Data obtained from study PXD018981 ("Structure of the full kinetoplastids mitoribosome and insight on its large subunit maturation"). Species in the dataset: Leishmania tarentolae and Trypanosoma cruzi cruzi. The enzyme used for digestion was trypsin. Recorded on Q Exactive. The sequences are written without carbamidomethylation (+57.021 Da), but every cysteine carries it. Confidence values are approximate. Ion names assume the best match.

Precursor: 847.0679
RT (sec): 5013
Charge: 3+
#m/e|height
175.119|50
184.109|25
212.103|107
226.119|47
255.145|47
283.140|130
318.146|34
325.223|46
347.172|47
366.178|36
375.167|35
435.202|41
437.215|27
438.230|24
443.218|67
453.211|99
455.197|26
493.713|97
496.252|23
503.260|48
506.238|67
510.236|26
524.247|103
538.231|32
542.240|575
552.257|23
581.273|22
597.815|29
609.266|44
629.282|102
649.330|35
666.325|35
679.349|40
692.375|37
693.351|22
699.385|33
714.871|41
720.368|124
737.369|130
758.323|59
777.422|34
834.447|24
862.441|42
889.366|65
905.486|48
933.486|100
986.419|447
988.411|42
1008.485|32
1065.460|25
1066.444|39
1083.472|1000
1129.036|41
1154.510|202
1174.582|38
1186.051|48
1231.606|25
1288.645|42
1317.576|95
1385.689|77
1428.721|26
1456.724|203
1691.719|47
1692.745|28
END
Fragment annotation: 175.119 = y1; 443.218 = y3; 629.282 = y5; 758.323 = y6; 889.366 = y7; 986.419 = y8; 493.713 = y8^2; 1083.472 = y9; 542.240 = y9^2; 1154.510 = y10; 1317.576 = y11; 1691.719 = y15; 1008.485 = y18^2; 1129.036 = y21^2; 1186.051 = y23^2; 226.119 = b3; 283.140 = b4; 437.215 = b6; 524.247 = b7; 720.368 = b9; 905.486 = b11; 1385.689 = b15; 693.351 = b15^2; 1456.724 = b16; 1065.460 = y9-H2O; 1066.444 = y9-NH3; 506.238 = b7-H2O; 255.145 = a4; 496.252 = a7; 692.375 = a9; 1428.721 = a16; 212.103 = int PGG; 318.146 = int PGY; 325.223 = int PVK; 366.178 = int PGGPG; 375.167 = int GPGY; 453.211 = int PGGPGS; 455.197 = int PPME
Sequences that fit:
#1 APGGPGSPVKGPGYYAPPMEGEHMR (confidence 99%)
Elemental formula: C112H167N31O33S2 | Precursor mass error: +1.4 ppm | Share of listed intensity explained: 81% | Bond coverage: 17 of 24 | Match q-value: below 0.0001 | Source protein: Uncharacterized protein (LtaPh_2409100, A0A640KI98) | Protein positions: 709-733 | Residues the ladder does not order: A1-P2, P5-G6, P8-V9, P12-Y14, G21-E22, H23-M24